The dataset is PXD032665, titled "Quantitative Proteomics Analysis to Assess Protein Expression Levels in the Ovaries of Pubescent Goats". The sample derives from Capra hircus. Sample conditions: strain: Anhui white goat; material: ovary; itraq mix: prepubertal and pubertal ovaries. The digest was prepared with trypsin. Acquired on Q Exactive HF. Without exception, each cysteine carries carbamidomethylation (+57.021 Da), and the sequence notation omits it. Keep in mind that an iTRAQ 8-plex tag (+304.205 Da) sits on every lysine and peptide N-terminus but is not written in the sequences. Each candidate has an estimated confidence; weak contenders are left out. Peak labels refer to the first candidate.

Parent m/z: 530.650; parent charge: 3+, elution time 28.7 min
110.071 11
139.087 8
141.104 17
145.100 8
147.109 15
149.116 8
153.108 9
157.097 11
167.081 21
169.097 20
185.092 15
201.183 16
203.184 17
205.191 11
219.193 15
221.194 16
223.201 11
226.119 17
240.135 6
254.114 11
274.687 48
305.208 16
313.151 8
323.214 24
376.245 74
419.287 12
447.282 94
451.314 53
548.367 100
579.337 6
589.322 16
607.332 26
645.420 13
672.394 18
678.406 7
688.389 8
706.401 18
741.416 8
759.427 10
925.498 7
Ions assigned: y(1) 451.314, y(2) 548.367, y(2)^2 274.687, b(1) 376.245, b(2) 447.282, b(4) 672.394, b(5) 759.427, b(5)-18 741.416, b(7)-18 925.498, a(2) 419.287, internal-SP-28 157.097, internal-SP-18 167.081, internal-AP 169.097, internal-SP 185.092, internal-PQ 226.119, whole tag 305.208
First choice: AAPQSPSVPK 99%
Monoisotopic mass: 1588.9398 Da